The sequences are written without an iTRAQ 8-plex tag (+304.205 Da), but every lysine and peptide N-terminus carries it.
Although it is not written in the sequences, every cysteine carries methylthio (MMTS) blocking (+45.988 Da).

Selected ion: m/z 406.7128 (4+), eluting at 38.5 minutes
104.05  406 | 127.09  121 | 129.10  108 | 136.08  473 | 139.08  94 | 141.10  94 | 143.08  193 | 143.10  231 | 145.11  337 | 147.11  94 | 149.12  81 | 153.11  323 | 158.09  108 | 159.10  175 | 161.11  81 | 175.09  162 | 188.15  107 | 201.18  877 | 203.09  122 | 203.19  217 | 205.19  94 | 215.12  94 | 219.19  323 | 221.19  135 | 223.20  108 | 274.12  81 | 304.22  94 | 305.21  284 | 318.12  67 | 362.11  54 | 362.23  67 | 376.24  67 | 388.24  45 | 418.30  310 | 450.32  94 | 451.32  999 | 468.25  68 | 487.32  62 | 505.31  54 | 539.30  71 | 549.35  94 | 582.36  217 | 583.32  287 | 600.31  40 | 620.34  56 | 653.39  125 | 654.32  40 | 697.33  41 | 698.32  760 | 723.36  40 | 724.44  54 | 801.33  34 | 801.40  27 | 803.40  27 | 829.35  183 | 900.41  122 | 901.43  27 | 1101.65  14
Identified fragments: {"451.32": "y1", "582.36": "y2", "653.39": "y3", "724.44": "y4", "698.32": "b3", "900.41": "b5", "104.05": "imm(M)", "136.08": "imm(Y)", "305.21": "cleaved tag"}
Possible identities:
1. YDDMAAAMK 99%
Modified residues: only the fixed ones; Calculated mass: 1622.8258 Da; Precursor mass error: -2.3 ppm; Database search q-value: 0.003; Precursor neutral mass: 1622.822 Da; Stretches of unproven order: Y1-D3, M4-A5

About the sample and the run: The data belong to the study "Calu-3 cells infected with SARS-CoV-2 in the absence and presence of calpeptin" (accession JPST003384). Sample from Homo sapiens. Conditions of this sample: strain: Calu-3; material: cells. The peptides result from digestion with trypsin. Measurements were performed with TripleTOF 5600 as the instrument.